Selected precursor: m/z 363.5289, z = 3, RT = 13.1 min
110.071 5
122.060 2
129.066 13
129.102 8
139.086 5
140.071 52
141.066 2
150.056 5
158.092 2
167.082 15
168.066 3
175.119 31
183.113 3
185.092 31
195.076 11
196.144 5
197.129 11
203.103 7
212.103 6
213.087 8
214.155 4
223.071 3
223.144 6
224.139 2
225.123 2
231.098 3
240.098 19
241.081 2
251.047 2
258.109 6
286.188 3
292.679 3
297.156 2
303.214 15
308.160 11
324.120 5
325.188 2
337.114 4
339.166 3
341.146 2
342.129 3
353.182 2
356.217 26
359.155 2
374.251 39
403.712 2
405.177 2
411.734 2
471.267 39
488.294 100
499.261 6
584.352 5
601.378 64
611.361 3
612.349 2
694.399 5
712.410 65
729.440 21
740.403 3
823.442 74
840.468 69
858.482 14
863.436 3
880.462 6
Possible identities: {"ETEQINAKR": 0.99}
Chemical formula: C44H77N15O17; Calculated monoisotopic mass: 1087.5622 Da; Mass error: +2.5 ppm; Explained intensity: 59%; Backbone bonds with an ion: 7 of 8; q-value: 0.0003; Protein match: Nuclear autoantigen Sp-100 (SP100, P23497); Protein positions: 210-218; Residues the ladder does not order: E1-T2
Peaks accounted for:
- 488.29: y4
- 840.47: y7-18
- 712.41: y6-17
- 601.38: y5
- 374.25: y3
- 471.27: y4-17
- 175.12: y1
- 729.44: y6
- 240.10: int. EQ-18
- 303.21: y2
- 858.48: y7
- 213.09: b2-18
- 203.10: a2
- 258.11: int. EQ
- 584.35: y5-17
- 286.19: y2-17
- 342.13: b3-18
- 231.10: b2
- 292.68: y5-17(2+)
- 158.09: y1-17
- 359.16: int. TEQ
- 341.15: int. TEQ-18

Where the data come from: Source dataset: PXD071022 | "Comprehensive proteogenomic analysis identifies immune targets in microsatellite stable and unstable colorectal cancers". Organism(s): Homo sapiens. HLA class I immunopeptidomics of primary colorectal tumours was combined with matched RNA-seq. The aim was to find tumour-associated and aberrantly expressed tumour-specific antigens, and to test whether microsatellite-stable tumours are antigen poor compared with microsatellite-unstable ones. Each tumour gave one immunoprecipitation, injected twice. The sample: material: primary tumor tissue (colon); clinical group: colorectal adenocarcinoma; extract: HLA class I peptides (W6/32 immunoprecipitation). Which protease was used? None; the peptides were measured undigested. Source instrument: Orbitrap Ascend.